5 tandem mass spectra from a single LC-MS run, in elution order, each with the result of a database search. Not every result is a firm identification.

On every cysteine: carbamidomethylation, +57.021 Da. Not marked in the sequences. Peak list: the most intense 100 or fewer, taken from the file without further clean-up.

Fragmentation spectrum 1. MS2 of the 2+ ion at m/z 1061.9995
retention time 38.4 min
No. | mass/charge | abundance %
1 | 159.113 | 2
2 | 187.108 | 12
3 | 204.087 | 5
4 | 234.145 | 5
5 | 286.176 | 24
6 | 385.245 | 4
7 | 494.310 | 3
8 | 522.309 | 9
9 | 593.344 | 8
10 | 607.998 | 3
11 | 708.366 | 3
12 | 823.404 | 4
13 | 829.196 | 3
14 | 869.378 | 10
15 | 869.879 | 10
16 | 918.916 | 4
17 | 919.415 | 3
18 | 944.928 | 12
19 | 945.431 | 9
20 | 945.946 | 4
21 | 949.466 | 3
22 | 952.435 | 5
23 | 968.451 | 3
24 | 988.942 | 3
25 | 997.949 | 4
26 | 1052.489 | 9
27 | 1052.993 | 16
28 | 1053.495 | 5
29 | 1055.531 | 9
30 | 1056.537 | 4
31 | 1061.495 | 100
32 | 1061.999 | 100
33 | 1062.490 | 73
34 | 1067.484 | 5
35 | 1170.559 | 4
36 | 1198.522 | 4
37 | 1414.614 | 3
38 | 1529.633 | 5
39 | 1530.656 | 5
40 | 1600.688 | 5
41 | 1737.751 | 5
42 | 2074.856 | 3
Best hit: unknown
Observed mass: 2121.984 Da

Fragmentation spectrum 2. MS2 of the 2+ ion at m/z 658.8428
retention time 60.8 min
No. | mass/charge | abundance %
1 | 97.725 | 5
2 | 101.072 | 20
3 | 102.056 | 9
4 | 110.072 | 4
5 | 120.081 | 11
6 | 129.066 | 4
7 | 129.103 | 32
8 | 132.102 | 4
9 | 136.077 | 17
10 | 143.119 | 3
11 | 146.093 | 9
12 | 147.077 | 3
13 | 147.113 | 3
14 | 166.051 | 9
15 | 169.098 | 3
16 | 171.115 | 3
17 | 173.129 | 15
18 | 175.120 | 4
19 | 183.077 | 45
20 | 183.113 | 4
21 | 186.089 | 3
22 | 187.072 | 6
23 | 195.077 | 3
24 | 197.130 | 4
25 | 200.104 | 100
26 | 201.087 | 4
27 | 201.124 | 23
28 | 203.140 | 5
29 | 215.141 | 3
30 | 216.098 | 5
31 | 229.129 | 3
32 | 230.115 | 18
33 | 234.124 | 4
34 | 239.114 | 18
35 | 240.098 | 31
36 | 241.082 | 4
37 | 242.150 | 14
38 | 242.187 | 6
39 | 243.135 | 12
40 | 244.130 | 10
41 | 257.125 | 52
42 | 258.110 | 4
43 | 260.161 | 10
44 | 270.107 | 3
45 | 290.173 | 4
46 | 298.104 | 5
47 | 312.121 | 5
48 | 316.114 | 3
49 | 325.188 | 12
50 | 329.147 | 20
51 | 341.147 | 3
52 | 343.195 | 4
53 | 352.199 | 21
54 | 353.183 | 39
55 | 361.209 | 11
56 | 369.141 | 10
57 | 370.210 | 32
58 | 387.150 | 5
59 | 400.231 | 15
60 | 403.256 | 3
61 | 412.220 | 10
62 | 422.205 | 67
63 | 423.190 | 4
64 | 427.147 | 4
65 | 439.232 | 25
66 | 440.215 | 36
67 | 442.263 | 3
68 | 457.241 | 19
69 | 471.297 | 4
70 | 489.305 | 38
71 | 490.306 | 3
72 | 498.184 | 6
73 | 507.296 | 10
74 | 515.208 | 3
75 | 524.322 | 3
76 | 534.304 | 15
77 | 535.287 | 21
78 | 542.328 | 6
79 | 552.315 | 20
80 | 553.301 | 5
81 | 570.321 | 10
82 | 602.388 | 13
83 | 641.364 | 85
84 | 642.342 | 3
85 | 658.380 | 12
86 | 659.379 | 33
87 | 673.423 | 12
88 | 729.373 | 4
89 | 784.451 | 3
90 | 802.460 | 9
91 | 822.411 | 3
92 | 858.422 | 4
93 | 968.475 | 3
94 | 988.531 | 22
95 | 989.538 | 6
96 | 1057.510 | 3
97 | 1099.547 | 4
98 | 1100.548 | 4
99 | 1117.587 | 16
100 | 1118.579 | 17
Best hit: no confident match
Observed mass: 1315.671 Da

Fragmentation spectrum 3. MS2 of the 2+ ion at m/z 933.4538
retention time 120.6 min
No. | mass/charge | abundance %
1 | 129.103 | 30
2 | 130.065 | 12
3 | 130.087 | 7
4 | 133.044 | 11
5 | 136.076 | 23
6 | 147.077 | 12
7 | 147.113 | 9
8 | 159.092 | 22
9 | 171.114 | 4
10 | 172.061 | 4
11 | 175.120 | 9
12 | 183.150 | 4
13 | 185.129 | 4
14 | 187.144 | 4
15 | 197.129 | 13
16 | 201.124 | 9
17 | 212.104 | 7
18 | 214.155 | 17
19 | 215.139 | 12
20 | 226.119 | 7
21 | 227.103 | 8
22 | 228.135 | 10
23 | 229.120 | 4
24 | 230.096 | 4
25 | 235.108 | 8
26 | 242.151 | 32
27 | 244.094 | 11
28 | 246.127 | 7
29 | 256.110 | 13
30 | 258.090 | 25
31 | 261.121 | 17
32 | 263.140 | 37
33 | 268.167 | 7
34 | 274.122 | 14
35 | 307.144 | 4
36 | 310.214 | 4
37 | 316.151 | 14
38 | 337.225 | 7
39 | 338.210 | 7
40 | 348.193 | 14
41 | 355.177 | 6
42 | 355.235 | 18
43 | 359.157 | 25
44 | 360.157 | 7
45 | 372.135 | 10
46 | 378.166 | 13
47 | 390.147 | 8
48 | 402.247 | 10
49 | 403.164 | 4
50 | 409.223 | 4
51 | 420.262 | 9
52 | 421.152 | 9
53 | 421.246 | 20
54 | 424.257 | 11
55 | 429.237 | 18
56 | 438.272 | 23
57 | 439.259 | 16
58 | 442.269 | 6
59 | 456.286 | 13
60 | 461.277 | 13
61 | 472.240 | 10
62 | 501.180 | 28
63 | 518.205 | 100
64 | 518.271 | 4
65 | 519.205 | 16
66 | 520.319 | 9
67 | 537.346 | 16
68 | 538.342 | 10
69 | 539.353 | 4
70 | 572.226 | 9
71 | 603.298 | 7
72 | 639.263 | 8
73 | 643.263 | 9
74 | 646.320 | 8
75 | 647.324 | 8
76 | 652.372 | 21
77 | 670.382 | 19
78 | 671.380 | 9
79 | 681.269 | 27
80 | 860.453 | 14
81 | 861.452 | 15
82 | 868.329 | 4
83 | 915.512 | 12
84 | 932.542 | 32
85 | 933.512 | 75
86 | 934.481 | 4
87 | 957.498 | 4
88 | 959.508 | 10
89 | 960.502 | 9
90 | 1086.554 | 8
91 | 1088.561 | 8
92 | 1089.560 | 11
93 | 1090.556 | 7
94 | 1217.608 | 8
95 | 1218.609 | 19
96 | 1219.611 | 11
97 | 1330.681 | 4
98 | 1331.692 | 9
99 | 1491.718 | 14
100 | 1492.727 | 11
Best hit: QILTLCEVEVYPCNQ (confidence 0.95)
Elemental formula: C80H128N20O27S2; Mass error: +12.4 ppm; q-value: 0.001; Observed mass: 1864.893 Da; Stretches of unproven order: Q1-I2, L5-E9
Assigned peaks:
133.04 imm. C(cam)
136.08 imm. Y
147.08 y1
214.16 a2
242.15 b2
244.09 y2-NH3
261.12 y2
337.23 b3-H2O
338.21 b3-NH3
355.24 b3
372.14 int. PCN
403.16 int. LCE
421.15 y3
438.27 b4-H2O
439.26 b4-NH3
456.29 b4
501.18 y4-NH3
518.21 y4
519.21 y4 13C
681.27 y5
1086.55 b9
1330.68 b11-H2O

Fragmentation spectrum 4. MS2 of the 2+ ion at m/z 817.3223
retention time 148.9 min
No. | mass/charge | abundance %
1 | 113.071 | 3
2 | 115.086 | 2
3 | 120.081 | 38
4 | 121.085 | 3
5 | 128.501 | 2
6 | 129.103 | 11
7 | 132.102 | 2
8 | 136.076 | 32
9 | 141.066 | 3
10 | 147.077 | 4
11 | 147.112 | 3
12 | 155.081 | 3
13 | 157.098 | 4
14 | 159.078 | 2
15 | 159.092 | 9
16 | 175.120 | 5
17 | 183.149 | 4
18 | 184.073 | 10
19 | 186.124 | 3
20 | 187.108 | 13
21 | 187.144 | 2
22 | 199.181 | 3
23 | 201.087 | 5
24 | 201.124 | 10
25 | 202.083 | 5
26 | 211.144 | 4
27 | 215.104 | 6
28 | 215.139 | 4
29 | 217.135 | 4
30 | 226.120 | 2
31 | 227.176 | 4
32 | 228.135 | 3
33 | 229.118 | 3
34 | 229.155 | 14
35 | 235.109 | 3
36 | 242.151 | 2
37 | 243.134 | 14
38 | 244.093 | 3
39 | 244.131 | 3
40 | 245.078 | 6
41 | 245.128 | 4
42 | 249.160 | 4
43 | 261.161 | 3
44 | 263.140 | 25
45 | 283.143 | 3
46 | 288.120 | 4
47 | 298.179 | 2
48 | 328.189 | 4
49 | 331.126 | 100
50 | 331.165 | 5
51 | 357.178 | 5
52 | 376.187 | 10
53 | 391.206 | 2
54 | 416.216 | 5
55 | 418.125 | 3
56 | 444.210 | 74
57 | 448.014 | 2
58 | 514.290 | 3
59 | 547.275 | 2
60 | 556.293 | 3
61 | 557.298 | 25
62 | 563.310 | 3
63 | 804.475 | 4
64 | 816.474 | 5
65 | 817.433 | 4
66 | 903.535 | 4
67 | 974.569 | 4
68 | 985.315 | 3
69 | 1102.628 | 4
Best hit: no confident match
Observed mass: 1632.630 Da

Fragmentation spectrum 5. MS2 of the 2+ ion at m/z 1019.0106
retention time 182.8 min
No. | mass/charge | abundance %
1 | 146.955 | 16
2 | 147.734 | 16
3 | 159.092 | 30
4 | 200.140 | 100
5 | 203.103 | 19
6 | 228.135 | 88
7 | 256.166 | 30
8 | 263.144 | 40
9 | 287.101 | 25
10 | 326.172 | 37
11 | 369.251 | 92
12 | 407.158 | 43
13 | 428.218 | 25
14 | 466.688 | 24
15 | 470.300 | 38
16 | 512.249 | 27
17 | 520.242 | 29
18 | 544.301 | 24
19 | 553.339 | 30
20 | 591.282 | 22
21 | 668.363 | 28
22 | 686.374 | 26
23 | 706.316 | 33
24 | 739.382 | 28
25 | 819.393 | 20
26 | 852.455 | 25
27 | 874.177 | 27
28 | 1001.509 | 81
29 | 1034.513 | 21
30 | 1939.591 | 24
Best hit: unassigned
Observed mass: 2036.007 Da

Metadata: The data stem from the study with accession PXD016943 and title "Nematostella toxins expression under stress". The sample was obtained from Nematostella vectensis. Three female polyps per tube frozen in liquid nitrogen, lysed in 8 M urea/400 mM ammonium bicarbonate, centrifuged, BCA assay; 10 µg protein analysed by LC-MS/MS on Q Exactive Plus, label-free quantification, technical triplicates. The sample: material: whole polyps (3 females pooled); strain: North Carolina population; treatment: control (20 °C, normal conditions). Cleavage enzyme: trypsin. The experiment used HCD for fragmentation.